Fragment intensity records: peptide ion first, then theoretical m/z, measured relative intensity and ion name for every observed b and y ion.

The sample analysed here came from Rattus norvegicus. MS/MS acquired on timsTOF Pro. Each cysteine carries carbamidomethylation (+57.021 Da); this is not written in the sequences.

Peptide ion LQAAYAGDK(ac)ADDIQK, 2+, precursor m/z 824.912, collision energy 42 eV
mass=242.150;height=805 (b2)
mass=275.171;height=283 (y2)
mass=313.187;height=300 (b3)
mass=384.224;height=215 (b4)
mass=388.255;height=232 (y3)
mass=503.282;height=228 (y4)
mass=547.287;height=552 (b5)
mass=618.309;height=406 (y5)
mass=618.325;height=256 (b6)
mass=675.346;height=344 (b7)
mass=689.346;height=280 (y6)
mass=790.373;height=239 (b8)
mass=859.452;height=215 (y7)
mass=960.479;height=126 (b9)
mass=974.479;height=85 (y8)
mass=1031.500;height=999 (y9)
mass=1031.516;height=477 (b10)
mass=1102.537;height=460 (y10)
mass=1261.570;height=222 (b12)
mass=1265.601;height=157 (y11)
mass=1336.638;height=447 (y12)
mass=1374.654;height=194 (b13)
mass=1407.675;height=198 (y13)

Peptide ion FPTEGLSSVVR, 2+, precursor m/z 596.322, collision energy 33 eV
mass=245.128;height=171 (b2)
mass=346.176;height=126 (b3)
mass=373.256;height=334 (y3)
mass=460.288;height=212 (y4)
mass=475.219;height=167 (b4)
mass=532.240;height=117 (b5)
mass=547.320;height=483 (y5)
mass=645.324;height=199 (b6)
mass=660.404;height=243 (y6)
mass=717.425;height=520 (y7)
mass=732.356;height=130 (b7)
mass=846.468;height=286 (y8)
mass=947.516;height=999 (y9)
mass=1017.525;height=93 (b10)
mass=1044.568;height=325 (y10)

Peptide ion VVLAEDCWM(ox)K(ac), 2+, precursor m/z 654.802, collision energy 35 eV
mass=199.144;height=851 (b2)
mass=312.228;height=539 (b3)
mass=336.159;height=547 (y2)
mass=383.265;height=113 (b4)
mass=522.238;height=834 (y3)
mass=627.335;height=547 (b6)
mass=682.269;height=452 (y4)
mass=787.365;height=408 (b7)
mass=797.296;height=165 (y5)
mass=926.338;height=295 (y6)
mass=973.445;height=591 (b8)
mass=997.375;height=999 (y7)
mass=1110.459;height=530 (y8)
mass=1120.480;height=426 (b9)

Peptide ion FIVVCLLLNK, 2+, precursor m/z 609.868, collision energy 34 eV
mass=261.156;height=295 (y2)
mass=261.160;height=676 (b2)
mass=374.240;height=568 (y3)
mass=487.324;height=417 (y4)
mass=845.495;height=280 (b7)
mass=958.575;height=999 (y8)
mass=958.579;height=611 (b8)
mass=1071.659;height=359 (y9)

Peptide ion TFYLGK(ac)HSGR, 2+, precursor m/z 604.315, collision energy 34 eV
mass=249.123;height=231 (b2)
mass=319.172;height=110 (y3)
mass=412.187;height=226 (b3)
mass=456.231;height=292 (y4)
mass=582.292;height=250 (b5)
mass=626.337;height=61 (y5)
mass=683.358;height=999 (y6)
mass=752.398;height=264 (b6)
mass=796.442;height=352 (y7)
mass=889.457;height=234 (b7)
mass=959.506;height=424 (y8)
mass=976.489;height=314 (b8)

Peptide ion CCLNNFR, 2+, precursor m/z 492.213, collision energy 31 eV
mass=321.069;height=624 (b2)
mass=322.187;height=633 (y2)
mass=434.153;height=464 (b3)
mass=436.230;height=910 (y3)
mass=548.196;height=428 (b4)
mass=550.273;height=803 (y4)
mass=663.357;height=999 (y5)
mass=823.388;height=455 (y6)

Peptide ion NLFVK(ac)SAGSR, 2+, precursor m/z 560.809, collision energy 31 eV
mass=228.134;height=182 (b2)
mass=262.151;height=184 (y2)
mass=319.172;height=189 (y3)
mass=375.203;height=460 (b3)
mass=390.210;height=142 (y4)
mass=474.271;height=123 (b4)
mass=477.242;height=672 (y5)
mass=644.377;height=92 (b5)
mass=647.347;height=999 (y6)
mass=746.416;height=987 (y7)
mass=893.484;height=507 (y8)
mass=946.499;height=113 (b9)
mass=1006.568;height=123 (y9)

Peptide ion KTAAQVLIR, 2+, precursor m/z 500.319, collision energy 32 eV
mass=372.224;height=419 (b4)
mass=401.287;height=803 (y3)
mass=500.283;height=251 (b5)
mass=500.355;height=692 (y4)
mass=628.414;height=915 (y5)
mass=699.451;height=349 (y6)
mass=770.488;height=999 (y7)
mass=871.536;height=573 (y8)

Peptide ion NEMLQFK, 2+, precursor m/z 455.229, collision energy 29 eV
mass=294.181;height=540 (y2)
mass=375.133;height=718 (b3)
mass=422.240;height=548 (y3)
mass=535.324;height=999 (y4)
mass=666.364;height=562 (y5)

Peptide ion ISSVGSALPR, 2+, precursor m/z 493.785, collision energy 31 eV
mass=272.172;height=320 (y2)
mass=543.325;height=537 (y5)
mass=600.346;height=839 (y6)
mass=699.415;height=386 (y7)
mass=786.447;height=933 (y8)
mass=812.451;height=999 (b9)
mass=873.479;height=556 (y9)

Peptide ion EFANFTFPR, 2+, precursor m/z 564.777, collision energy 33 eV
mass=272.172;height=442 (y2)
mass=348.155;height=387 (b3)
mass=419.240;height=544 (y3)
mass=520.288;height=564 (y4)
mass=609.267;height=482 (b5)
mass=667.356;height=999 (y5)
mass=781.399;height=802 (y6)
mass=852.436;height=686 (y7)

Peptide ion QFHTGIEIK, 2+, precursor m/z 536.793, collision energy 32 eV
mass=260.197;height=999 (y2)
mass=413.193;height=808 (b3)
mass=559.345;height=680 (y5)
mass=660.393;height=489 (y6)
mass=684.346;height=638 (b6)
mass=797.452;height=553 (y7)
mass=813.389;height=765 (b7)
mass=926.473;height=574 (b8)

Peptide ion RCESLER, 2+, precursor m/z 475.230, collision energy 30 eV
mass=304.162;height=167 (y2)
mass=317.139;height=255 (b2)
mass=417.246;height=369 (y3)
mass=446.182;height=420 (b3)
mass=504.278;height=670 (y4)
mass=533.214;height=819 (b4)
mass=633.320;height=417 (y5)
mass=646.298;height=804 (b5)
mass=775.340;height=981 (b6)
mass=793.351;height=999 (y6)

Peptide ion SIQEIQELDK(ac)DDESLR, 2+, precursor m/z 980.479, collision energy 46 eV
mass=288.203;height=228 (y2)
mass=329.182;height=572 (b3)
mass=375.235;height=567 (y3)
mass=458.225;height=999 (b4)
mass=504.278;height=247 (y4)
mass=571.309;height=805 (b5)
mass=619.305;height=519 (y5)
mass=699.367;height=349 (b6)
mass=734.332;height=834 (y6)
mass=828.410;height=475 (b7)
mass=904.437;height=407 (y7)
mass=941.494;height=310 (b8)
mass=1019.464;height=960 (y8)
mass=1056.521;height=286 (b9)
mass=1132.548;height=286 (y9)
mass=1261.591;height=262 (y10)
mass=1341.653;height=223 (b11)
mass=1389.649;height=223 (y11)
mass=1502.733;height=238 (y12)
mass=1631.776;height=102 (y13)